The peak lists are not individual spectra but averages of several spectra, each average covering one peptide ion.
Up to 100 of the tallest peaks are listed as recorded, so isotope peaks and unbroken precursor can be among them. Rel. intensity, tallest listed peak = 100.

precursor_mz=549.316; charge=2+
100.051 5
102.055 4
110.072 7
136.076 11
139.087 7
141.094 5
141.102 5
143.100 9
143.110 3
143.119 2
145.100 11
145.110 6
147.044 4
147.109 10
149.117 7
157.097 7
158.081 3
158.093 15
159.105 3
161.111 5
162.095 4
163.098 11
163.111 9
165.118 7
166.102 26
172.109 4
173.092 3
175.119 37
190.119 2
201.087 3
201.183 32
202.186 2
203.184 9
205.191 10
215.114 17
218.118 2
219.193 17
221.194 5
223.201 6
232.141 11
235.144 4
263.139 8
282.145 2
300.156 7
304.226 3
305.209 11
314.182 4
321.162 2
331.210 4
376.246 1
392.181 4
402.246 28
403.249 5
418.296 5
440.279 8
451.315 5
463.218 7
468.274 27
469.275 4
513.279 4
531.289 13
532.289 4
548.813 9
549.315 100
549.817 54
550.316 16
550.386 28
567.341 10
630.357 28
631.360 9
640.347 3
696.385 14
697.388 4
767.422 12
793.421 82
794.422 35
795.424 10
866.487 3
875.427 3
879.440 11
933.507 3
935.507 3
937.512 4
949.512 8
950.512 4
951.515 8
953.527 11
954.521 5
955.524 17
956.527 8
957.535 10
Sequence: (itraq8)-YVEAVGR
Confidence: 0.99
Modified residues: an iTRAQ 8-plex tag on the N-terminus
Chemical formula: C42[13C]7H80N13[15N]O14
Explained intensity: 45%
Source protein: Phosphoheptose isomerase (gmhA, P63224)
Location: 104-110
Residues whose order the peaks leave open: none
Explained peaks: 549.315 precursor^2+, 549.817 precursor^2+ isotope, 175.119 y1, 402.246 y4, 630.357 y6, 468.274 b1, 215.114 y2-NH3, 550.316 precursor^2+ 2nd isotope, 158.093 y1-NH3, 696.385 b3, 531.289 y5, 767.422 b4, 232.141 y2, 136.076 imm. Y, 305.209 intact tag, 567.341 b2, 631.360 y6 isotope, 440.279 a1, 300.156 int VEA, 403.249 y4 isotope, 314.182 y3-NH3, 331.210 y3, 469.275 b1 isotope, 513.279 y5-H2O, 697.388 b3 isotope, 102.055 imm. E, 532.289 y5 isotope, 866.487 b5, 282.145 int VEA-H2O

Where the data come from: Sample source (organism): Escherichia coli. Precursor fragmentation: HCD.